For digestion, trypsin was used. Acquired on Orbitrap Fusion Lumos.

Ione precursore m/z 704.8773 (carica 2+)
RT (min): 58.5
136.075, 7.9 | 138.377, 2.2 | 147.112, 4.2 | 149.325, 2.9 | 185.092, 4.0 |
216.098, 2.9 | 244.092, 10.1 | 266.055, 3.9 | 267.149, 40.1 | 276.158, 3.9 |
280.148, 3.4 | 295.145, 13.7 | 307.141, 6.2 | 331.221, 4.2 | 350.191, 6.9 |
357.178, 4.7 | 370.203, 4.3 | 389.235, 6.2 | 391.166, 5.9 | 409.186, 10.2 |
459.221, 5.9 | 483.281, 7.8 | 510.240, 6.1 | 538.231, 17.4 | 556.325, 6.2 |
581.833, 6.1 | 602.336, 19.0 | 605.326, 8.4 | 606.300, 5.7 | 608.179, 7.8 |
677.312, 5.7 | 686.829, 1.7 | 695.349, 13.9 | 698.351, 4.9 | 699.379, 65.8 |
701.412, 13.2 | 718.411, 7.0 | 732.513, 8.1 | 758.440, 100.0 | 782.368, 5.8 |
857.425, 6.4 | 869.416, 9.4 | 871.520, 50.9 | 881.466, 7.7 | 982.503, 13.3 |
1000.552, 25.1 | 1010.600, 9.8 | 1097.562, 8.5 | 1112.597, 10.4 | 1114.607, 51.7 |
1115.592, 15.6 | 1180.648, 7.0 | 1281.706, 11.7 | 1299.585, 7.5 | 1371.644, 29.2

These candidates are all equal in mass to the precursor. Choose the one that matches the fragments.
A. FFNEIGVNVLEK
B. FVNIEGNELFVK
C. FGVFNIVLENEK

A - FFNEIGVNVLEK. b and y ions that find a matching peak: 11 for A, 1 for B and 2 for C.

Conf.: 0.99
Assigned peaks: y1 = 147.112, y2 = 276.158, y3 = 389.235, y6 = 701.412, y7 = 758.440, y8 = 871.520, y9 = 1000.552, y10 = 1114.607, b2 = 295.145, b3 = 409.186, b4 = 538.231, y10-NH3 = 1097.562, b10-H2O = 1115.592, a2 = 267.149, NE-CO internal = 216.098, NE internal = 244.092, NEI internal = 357.178